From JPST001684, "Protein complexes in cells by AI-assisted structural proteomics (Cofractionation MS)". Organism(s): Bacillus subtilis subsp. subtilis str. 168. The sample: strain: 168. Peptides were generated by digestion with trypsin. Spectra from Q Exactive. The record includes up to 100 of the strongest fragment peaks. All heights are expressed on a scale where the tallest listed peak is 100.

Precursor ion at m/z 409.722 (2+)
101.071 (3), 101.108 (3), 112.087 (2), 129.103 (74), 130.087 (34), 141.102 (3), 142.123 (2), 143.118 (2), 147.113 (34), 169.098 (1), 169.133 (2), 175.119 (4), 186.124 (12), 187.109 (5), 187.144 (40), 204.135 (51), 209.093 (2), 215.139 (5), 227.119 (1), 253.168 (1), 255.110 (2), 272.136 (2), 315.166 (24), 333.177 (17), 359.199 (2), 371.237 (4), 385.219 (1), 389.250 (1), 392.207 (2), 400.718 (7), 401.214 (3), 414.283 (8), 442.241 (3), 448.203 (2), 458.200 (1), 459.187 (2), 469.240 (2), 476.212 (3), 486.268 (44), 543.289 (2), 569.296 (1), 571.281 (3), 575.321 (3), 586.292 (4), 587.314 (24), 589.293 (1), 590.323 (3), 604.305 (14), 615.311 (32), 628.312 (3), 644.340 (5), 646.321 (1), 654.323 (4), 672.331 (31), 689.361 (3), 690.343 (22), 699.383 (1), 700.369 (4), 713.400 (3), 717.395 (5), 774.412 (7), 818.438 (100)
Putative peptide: TLRDEGK (prob. 0.99)
Chemical formula: C33H59N11O13 | Calculated monoisotopic mass: 817.4294 Da | Intensity explained: 86% | Cleavages seen: 6 of 6 | Source protein: General stress protein Ctc (ctc, P14194) | Position in protein: 50-56 | Species: Bacillus subtilis | Precursor neutral mass: 817.429 Da
Fragment annotation:
precursor+	818.438
y1-H2O+	129.103
y2+	204.135
b4+	486.268
a2+	187.144
y1-NH3+	130.087
y1+	147.113
b5+	615.311
b6+	672.331
y3-H2O+	315.166
a5+	587.314
y3+	333.177
y5+	604.305
y2-H2O+	186.124
precursor-H2O++	400.718
y6+	717.395
a6+	644.340
y2-NH3+	187.109
b2+	215.139
b6-H2O+	654.323
b3+	371.237
y5-H2O+	586.292
y6-NH3+	700.369
Imm-K	101.108
y6++	359.199
b4-NH3+	469.240
y4+	448.203
Imm-R-NH3	112.087
int(RD)	272.136
y6-H2O+	699.383
int(LRD)	385.219
int(RDEG)	458.200